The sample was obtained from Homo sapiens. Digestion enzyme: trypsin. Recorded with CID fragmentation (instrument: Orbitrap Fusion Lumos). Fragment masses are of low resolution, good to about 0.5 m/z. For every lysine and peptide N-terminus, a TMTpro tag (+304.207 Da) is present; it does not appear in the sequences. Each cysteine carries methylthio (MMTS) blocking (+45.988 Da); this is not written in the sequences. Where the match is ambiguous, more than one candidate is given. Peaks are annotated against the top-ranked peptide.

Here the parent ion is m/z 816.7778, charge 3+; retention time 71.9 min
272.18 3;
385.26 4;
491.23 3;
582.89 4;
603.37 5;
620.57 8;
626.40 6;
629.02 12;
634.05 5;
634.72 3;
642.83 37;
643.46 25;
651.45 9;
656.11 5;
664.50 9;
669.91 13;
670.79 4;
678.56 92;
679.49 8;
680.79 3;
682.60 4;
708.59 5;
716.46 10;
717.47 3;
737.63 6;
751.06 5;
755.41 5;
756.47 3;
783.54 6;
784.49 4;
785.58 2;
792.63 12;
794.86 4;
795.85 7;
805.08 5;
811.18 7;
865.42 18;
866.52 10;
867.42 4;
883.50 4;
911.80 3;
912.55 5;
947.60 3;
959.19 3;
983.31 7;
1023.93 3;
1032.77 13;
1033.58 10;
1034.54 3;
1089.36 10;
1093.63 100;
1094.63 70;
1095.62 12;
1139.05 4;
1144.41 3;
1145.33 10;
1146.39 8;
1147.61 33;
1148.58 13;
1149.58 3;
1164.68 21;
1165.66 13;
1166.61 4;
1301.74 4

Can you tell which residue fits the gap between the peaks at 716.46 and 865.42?
They sit 148.96 apart, and that matches cysteine (C) with methylthio (MMTS) blocking (residue mass 149.00).

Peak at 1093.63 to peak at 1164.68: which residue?
Subtraction gives 71.05, which matches the residue mass of alanine (A) (71.04).

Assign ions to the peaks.
272.18 (y2 +PR), 385.26 (y3 +I), 626.40 (y6 +AAV), 755.41 (y7 +E), 883.50 (y8 +Q), 1093.63 (y10 +PL), 1164.68 (y11 +A), 582.89 (y11++), 1301.74 (y12 +H), 651.45 (y12++), 708.59 (y13++ +N), 792.63 (y15++ +PA), 959.19 (y18++ +ALC), 603.37 (b3 +NLA), 716.46 (b4 +L), 865.42 (b5 +C), 1147.61 (b8 +PAN), 642.83 (b9++ +H), 678.56 (b10++ +A), 947.60 (b15++), 1032.77 (b17++ +AV), 1089.36 (b18++ +I), 717.47 (b4 isotope), 1094.63 (y10 isotope), 1148.58 (b8 isotope), 1165.66 (y11 isotope)

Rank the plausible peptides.
NLALCPANHAPLQEAAVIPR (almost certain)